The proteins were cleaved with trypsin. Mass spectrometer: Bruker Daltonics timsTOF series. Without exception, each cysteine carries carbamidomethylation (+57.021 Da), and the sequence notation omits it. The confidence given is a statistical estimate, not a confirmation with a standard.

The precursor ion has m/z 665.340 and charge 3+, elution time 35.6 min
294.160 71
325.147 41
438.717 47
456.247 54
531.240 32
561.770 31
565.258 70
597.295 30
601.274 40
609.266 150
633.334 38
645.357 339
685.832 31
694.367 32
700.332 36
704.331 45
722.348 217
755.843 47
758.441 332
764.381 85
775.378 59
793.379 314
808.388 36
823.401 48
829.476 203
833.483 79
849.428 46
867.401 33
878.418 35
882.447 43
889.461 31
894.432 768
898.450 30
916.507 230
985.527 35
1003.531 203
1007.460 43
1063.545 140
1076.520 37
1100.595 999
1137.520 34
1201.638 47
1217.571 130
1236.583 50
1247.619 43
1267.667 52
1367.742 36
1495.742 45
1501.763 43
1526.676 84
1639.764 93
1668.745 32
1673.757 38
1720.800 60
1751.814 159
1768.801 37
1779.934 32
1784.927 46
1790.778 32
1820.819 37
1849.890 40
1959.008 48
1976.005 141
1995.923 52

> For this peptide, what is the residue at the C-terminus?
Arginine [R].

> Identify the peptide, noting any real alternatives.
GHVADELATPSSAILDIER 99%

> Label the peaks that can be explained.
- 1100.595: y10
- 894.432: b9
- 645.357: y5
- 758.441: y6
- 793.379: b8
- 916.507: y8
- 722.348: b7
- 829.476: y7
- 1003.531: y9
- 609.266: b6
- 294.160: b3
- 775.378: b8-H2O
- 456.247: int(PSSAI)
- 1236.583: b13
- 438.717: b9-H2O²⁺
- 1201.638: y11
- 704.331: b7-H2O
- 1367.742: y13-H2O
- 985.527: y9-H2O

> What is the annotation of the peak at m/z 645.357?
m/z 645.357 = y5; the last 5 residues (LDIER), charge 1+.

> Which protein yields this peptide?
Aspartate-semialdehyde dehydrogenase (asd, P0A9R0, Escherichia coli), residues 184 to 202.

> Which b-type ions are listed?
b3, b6, b7, b8, b9 and b13.